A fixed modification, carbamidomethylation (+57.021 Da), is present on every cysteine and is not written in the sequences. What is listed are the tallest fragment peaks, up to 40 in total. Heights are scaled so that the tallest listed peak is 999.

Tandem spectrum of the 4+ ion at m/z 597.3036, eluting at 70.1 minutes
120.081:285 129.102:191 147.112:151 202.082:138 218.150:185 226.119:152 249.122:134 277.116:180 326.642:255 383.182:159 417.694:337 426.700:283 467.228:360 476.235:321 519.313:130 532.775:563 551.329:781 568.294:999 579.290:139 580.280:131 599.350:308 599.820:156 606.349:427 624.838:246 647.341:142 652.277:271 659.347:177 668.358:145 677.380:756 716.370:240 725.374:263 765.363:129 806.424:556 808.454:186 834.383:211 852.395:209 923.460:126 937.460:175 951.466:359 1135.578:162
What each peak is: 147.112 [y1+]; 218.150 [y2+]; 519.313 [y5+]; 606.349 [y6+]; 677.380 [y7+]; 806.424 [y8+]; 937.460 [y9+]; 652.277 [b5+]; 326.642 [b5++]; 765.363 [b6+]; 383.182 [b6++]; 852.395 [b7+]; 426.700 [b7++]; 951.466 [b8+]; 476.235 [b8++]; 532.775 [b9++]; 1135.578 [b10+]; 568.294 [b10++]; 624.838 [b11++]; 668.358 [b12++]; 725.374 [b13++]; 129.102 [y1-H2O+]; 834.383 [b7-H2O+]; 417.694 [b7-H2O++]; 467.228 [b8-H2O++]; 659.347 [b12-H2O++]; 716.370 [b13-H2O++]; 202.082 [internal-SN]
Best hit: RHENN[Deamidated]LSVLAISNMEASSTLAK - 0.50; or RHEN[Deamidated]NLSVLAISNMEASSTLAK - 0.45
These differ only in where the modification sits.
Protein match: AT-rich interactive domain-containing protein 2 (ARID2, Q68CP9)
Residues: 1792-1813
Species: Homo sapiens
Precursor neutral mass: 2385.185 Da

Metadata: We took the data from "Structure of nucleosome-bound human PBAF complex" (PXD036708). Organism of origin: Homo sapiens. Experimental condition: strain: Expi293F; material: purified recombinant PBAF complex bound to acetylated nucleosome; treatment: DSS cross-linking with ADP-BeF3. The enzyme used for digestion was trypsin. Instrument and fragmentation method: Q Exactive, HCD.